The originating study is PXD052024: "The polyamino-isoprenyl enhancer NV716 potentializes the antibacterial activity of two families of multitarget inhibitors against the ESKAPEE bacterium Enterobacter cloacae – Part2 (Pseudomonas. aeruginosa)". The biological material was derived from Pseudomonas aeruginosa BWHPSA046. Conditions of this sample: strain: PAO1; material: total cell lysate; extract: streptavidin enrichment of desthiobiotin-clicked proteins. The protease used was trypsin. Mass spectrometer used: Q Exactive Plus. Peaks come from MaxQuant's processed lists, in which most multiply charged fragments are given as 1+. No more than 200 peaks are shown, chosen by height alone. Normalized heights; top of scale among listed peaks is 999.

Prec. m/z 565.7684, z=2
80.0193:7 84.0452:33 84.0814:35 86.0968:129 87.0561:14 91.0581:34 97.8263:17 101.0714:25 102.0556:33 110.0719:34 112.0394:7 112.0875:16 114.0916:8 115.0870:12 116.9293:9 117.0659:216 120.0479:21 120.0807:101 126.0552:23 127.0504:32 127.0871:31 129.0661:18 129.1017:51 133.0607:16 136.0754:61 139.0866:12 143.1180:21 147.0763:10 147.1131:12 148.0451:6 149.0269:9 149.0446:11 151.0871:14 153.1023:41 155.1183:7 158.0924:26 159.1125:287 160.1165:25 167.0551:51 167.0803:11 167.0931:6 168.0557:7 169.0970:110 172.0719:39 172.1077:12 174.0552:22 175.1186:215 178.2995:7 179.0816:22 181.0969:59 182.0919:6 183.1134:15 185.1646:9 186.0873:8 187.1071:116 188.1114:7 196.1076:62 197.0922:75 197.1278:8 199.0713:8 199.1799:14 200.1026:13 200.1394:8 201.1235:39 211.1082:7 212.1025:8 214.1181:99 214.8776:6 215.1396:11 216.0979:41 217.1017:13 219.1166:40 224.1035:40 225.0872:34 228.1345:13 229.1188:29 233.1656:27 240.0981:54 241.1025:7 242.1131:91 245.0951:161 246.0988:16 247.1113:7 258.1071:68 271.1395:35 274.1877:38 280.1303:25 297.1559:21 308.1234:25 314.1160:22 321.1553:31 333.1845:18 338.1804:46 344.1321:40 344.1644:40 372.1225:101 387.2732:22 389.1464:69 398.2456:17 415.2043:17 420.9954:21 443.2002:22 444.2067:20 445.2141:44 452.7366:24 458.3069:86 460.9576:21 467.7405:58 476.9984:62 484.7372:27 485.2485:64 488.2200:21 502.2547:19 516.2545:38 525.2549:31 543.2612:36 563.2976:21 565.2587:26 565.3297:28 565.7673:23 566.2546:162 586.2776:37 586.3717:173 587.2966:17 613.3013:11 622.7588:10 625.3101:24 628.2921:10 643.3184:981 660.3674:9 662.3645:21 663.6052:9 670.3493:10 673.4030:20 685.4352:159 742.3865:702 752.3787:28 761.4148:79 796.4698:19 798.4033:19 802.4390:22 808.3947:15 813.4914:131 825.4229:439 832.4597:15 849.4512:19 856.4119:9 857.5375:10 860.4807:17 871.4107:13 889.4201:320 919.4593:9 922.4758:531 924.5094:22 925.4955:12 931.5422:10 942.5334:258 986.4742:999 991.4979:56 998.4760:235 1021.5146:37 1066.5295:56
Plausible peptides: {"[Carbamidomethyl]-SPM[Oxidation]VGTFYR": "85%", "anything else": "15%"}
Modified residues: carbamidomethylation on the N-terminus and oxidation on M3 | Monoisotopic mass: 1129.5226 Da | Error: -0.3 ppm | Matched intensity: 54% | Bonds covered: 7 of 8 | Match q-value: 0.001 | Residues whose order the peaks leave open: G5-T6
Fragment ions:
R-NH3 immonium 112.09
a1 117.07
F immonium 120.08
Y immonium 136.08
y1-NH3 158.09
y1 175.12
a2 214.12
int(PM[Oxidation]-CO) 217.10
int(M[Oxidation]V-CO) 219.12
b2-H2O 224.10
b2 242.11
int(PM[Oxidation]) 245.10
int(PM[Oxidation]) iso1 246.10
int(M[Oxidation]V) 247.11
y2-NH3 321.16
y2 338.18
int(PM[Oxidation]V) 344.16
b3 389.15
y7++ 445.21
y8-H2O++ 484.74
y3 485.25
b4 488.22
precursor++ 565.77
y5-H2O 625.31
y5 643.32
y6 742.39
y7-CH4SO 825.42
y7-H2O 871.41
y7 889.42
y8-CH4SO 922.48
y8 986.47